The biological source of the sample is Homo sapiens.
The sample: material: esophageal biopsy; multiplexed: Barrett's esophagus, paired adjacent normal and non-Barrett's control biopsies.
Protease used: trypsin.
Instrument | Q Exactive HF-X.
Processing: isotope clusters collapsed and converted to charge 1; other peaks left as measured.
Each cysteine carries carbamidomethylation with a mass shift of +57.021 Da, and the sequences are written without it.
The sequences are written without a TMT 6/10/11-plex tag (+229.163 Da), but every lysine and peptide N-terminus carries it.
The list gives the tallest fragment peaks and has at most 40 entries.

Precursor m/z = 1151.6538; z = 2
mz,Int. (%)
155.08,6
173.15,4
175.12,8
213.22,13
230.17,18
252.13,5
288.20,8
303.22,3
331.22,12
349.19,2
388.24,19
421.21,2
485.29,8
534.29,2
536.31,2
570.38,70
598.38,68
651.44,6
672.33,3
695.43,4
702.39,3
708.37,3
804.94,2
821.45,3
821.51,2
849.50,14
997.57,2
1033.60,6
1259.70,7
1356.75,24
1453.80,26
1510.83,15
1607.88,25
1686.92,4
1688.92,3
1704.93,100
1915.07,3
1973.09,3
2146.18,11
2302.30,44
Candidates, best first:
1. TGPLPPGPPPEIVIYQELR: 99%
Formula: C105[13C]4H173N24[15N]O29
Error: -0.2 ppm
Share of listed intensity explained: 91%
Cleavages seen: 14 of 18
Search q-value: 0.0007
Protein: Prostaglandin reductase 1 (PTGR1, Q14914)
Protein positions: 248-266
Measured neutral mass: 2301.293 Da
Peak identities:
- y1, 175.12
- y2, 288.20
- y5, 708.37
- y6, 821.45
- y8, 1033.60
- y10, 1259.70
- y11, 1356.75
- y12, 1453.80
- y13, 1510.83
- y14, 1607.88
- y15, 1704.93
- y17, 1915.07
- b1, 331.22
- b2, 388.24
- b3, 485.29
- b4, 598.38
- b5, 695.43
- b7, 849.50
- y15-18, 1686.92
- a1, 303.22
- a4, 570.38
- a7, 821.51
- p, 2302.30
- GP internal, 155.08
- PPG internal, 252.13
- PPGP internal, 349.19
- PPPE internal, 421.21
- PPPEI internal, 534.29
- PPEIV internal, 536.31
- whole tag, 230.17